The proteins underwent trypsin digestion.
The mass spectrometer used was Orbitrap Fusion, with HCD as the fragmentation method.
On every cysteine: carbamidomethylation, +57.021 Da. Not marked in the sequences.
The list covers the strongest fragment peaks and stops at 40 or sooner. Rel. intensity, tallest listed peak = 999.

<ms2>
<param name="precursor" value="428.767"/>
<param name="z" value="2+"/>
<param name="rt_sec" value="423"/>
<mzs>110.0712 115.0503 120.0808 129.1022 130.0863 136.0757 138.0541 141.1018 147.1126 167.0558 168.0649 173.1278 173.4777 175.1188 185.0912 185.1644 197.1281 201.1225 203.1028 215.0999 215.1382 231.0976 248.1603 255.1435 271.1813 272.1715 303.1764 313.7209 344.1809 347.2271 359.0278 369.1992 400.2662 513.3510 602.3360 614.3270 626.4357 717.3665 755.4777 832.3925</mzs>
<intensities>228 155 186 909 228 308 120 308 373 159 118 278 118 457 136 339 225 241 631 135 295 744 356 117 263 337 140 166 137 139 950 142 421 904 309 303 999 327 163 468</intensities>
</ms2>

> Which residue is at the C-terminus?
Arginine (R)

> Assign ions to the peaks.
175.12	y1
203.10	a2
231.10	b2
255.14	y2-NH3
272.17	y2
313.72	y5²⁺
344.18	b3
400.27	y3
513.35	y4
626.44	y5
755.48	y6

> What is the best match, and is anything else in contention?
TELLKPR
Conf.: 0.99

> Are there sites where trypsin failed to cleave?
The peptide contains none.